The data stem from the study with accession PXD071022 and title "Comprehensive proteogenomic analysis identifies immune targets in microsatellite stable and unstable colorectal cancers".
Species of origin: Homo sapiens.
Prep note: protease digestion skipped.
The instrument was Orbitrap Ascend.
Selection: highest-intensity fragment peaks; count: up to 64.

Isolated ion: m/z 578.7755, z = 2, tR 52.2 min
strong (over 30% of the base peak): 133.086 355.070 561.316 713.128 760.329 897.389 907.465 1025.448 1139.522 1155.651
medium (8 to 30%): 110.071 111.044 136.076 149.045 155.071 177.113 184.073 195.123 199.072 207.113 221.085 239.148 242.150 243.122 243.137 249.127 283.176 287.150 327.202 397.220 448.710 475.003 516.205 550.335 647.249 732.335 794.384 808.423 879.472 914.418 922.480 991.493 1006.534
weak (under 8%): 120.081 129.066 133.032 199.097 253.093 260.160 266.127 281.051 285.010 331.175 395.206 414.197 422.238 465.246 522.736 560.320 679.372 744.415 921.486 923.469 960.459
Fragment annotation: {"897.39": "b7", "1025.45": "b8", "760.33": "b6", "732.34": "a6", "110.07": "H immonium", "242.15": "y2-18", "243.14": "y2-17", "516.21": "b4", "397.22": "y3", "647.25": "b5", "260.16": "y2"}
ID: ERDDMIHQL (98%)
Elemental formula: C47H77N15O17S | Calculated mass: 1155.5343 Da | Matched intensity: 29% | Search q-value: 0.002 | Protein's organism: Homo sapiens